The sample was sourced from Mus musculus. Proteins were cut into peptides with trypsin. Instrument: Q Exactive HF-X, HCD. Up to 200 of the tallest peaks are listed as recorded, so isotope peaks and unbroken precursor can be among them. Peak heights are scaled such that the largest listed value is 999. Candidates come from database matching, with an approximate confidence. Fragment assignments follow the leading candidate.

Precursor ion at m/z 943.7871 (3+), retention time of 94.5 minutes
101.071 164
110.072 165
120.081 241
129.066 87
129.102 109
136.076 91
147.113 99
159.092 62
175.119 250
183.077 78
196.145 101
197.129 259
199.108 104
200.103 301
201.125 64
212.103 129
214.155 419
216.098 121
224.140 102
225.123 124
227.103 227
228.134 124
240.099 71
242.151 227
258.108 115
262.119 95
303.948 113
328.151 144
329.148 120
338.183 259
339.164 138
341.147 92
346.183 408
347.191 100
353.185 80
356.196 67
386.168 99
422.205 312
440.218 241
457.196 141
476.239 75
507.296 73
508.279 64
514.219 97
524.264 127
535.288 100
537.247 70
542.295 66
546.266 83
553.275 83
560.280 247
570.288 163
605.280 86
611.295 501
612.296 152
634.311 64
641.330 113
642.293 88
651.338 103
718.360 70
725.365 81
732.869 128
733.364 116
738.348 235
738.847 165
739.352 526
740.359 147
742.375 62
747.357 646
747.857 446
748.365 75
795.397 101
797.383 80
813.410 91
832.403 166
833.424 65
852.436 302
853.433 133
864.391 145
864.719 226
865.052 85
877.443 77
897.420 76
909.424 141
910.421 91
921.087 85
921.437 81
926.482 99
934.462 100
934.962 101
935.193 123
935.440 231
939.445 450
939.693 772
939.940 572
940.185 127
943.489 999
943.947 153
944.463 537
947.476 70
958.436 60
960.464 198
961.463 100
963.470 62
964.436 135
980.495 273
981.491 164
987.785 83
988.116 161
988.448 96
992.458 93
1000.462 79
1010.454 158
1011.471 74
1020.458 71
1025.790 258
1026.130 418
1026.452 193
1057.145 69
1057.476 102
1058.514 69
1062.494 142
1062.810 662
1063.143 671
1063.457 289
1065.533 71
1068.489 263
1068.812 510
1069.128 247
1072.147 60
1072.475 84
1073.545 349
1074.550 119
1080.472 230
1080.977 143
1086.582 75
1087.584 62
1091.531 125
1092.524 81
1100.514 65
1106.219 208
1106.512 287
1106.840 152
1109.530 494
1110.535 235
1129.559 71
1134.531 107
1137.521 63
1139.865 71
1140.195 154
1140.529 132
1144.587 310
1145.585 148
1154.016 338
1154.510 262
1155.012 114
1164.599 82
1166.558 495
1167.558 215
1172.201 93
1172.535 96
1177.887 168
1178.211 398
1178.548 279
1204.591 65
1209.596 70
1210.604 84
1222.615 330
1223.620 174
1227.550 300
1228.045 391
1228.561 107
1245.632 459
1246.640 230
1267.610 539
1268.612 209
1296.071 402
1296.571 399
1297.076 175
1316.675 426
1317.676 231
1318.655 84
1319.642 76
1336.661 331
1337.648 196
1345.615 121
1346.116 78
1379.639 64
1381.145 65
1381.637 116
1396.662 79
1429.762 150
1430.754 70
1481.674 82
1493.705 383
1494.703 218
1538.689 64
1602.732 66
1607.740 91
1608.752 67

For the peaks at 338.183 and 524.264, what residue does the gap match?
The interval measures 186.081 and matches tryptophan (W), residue mass 186.079.

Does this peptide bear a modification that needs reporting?
No.

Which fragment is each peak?
m/z 747.357: y12++
m/z 1267.610: y10
m/z 739.352: y5
m/z 611.295: y4
m/z 1166.558: y9
m/z 1109.530: b10
m/z 747.857: y12++ iso1
m/z 1493.705: y12
m/z 1336.661: b12
m/z 1222.615: b11
m/z 852.436: y6
m/z 980.495: y7
m/z 338.183: y2
m/z 175.119: y1
m/z 120.081: immonium F
m/z 1110.535: b10 iso1
m/z 738.348: y12-H2O++
m/z 1494.703: y12 iso1
m/z 1167.558: y9 iso1
m/z 1268.612: y10 iso1
m/z 1223.620: b11 iso1
m/z 832.403: b15++
m/z 738.847: y12-H2O++ iso1
m/z 101.071: a2
m/z 981.491: y7 iso1
m/z 1010.454: b9
m/z 612.296: y4 iso1
m/z 740.359: y5 iso1
m/z 328.151: int. PET
m/z 853.433: y6 iso1
m/z 524.264: y3
m/z 1091.531: b10-H2O
m/z 514.219: int. PETGE
m/z 992.458: b9-H2O
m/z 341.147: int. NPE
m/z 1607.740: y13
m/z 136.076: immonium Y
m/z 129.066: b2
m/z 1318.655: b12-H2O
m/z 546.266: b10-H2O++
m/z 1396.662: y11
m/z 1319.642: b12-NH3
m/z 748.365: y12++ iso2
m/z 537.247: b5
m/z 1608.752: y13 iso1
m/z 1204.591: b11-H2O
m/z 634.311: y10++
m/z 1379.639: y11-NH3
m/z 159.092: immonium W
m/z 963.470: y7-NH3

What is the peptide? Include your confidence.
GAFNFDKETVINPETGEQIQSWYR
Confidence in the match: 0.99
Looks chimeric with: AQEQLATALQNLEEAEK (2+), giving y1 147.113, b2 200.103, b3 329.148, y3 347.191, y4 476.239, b5 570.288, y5 605.280, b6 641.330, y6 718.360, b7 742.375, b8 813.410, y8 960.464, y9 1073.545, y10 1144.587, y11 1245.632, y12 1316.675, y13 1429.762